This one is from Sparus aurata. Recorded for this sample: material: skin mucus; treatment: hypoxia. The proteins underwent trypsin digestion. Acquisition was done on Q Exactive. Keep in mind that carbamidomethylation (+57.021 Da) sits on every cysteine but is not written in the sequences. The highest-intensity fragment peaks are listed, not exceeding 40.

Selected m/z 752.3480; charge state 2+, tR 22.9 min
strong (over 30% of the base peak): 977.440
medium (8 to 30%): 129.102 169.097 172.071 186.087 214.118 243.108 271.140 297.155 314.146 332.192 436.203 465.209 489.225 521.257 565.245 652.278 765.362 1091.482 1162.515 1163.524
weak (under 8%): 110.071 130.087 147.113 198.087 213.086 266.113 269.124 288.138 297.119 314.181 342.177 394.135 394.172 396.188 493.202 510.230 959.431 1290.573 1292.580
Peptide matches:
  VNGAANPDLSESSDK (99%)
Share of listed intensity explained: 77%
Bonds covered: 10 of 14
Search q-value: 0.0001
Organism: Sparus aurata
Precursor neutral mass: 1502.681 Da
Peaks accounted for: y1-H2O at 129.102, y1-NH3 at 130.087, y1 at 147.113, int. NG at 172.071, int. AN at 186.087, int. PD at 213.086, b2 at 214.118, int. NGA at 243.108, b3 at 271.140, int. NGAA at 314.146, a4 at 314.181, b4 at 342.177, b5-NH3 at 396.188, y4 at 436.203, y9^2 at 489.225, b6-NH3 at 510.230, y5 at 565.245, y6 at 652.278, y7 at 765.362, y9-H2O at 959.431, y9 at 977.440, y10 at 1091.482, y11 at 1162.515, y11 13C at 1163.524, y13 at 1290.573